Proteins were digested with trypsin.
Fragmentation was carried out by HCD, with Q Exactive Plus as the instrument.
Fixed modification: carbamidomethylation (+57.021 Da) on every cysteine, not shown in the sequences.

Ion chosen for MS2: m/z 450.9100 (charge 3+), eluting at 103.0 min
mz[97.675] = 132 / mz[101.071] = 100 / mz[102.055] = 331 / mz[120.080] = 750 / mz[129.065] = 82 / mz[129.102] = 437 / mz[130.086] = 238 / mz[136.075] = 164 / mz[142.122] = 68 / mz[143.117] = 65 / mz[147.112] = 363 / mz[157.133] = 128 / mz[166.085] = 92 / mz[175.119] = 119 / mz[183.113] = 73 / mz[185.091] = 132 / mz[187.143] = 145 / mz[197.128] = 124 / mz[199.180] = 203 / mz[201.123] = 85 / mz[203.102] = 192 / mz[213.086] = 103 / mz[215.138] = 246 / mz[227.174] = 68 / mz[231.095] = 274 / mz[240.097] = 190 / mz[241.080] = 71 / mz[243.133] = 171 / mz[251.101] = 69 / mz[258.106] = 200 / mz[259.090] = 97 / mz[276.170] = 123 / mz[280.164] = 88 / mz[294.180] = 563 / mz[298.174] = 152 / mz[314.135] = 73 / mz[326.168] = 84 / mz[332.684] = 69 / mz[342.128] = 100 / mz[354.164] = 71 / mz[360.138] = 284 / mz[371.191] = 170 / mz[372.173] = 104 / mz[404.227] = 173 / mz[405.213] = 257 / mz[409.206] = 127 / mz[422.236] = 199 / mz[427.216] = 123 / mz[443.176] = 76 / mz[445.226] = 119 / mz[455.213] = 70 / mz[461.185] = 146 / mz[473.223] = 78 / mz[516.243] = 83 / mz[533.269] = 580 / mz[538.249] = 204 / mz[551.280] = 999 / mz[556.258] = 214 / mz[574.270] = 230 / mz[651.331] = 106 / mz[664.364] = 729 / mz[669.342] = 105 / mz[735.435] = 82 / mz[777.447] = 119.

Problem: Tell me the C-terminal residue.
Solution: Residue: lysine (K).

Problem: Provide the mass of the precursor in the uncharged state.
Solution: 1349.708 Da, where the mass equals 3 times (m/z − 1.00728).

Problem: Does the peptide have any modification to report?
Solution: No, nothing to report.

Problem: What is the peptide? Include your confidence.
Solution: LTTEELIEQFK [0.99]

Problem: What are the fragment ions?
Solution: immonium Q at 101.071, immonium E at 102.055, immonium F at 120.080, y1-18 at 129.102, y1-17 at 130.086, y1 at 147.112, internal TT-18 at 185.091, a2 at 187.143, b2-18 at 197.128, internal LI-28 at 199.180, internal TT at 203.102, internal TE-18 at 213.086, b2 at 215.138, internal LI at 227.174, internal TE at 231.095, internal EQ-18 at 240.097, internal EE-18 at 241.080, internal EL at 243.133, internal EQ at 258.106, internal EE at 259.090, y2-18 at 276.170, y2 at 294.180, b3-18 at 298.174, y5^2 at 332.684, internal TEE-18 at 342.128, internal EEL-18 at 354.164, internal TEE at 360.138, internal IEQ at 371.191, internal EEL at 372.173, y3-18 at 404.227, y3-17 at 405.213, y3 at 422.236, b4-18 at 427.216, b4 at 445.226, internal TTEE at 461.185, internal TEEL at 473.223, y4-18 at 533.269, y4 at 551.280, b5-18 at 556.258, b5 at 574.270, y5 at 664.364, b6-18 at 669.342, y6 at 777.447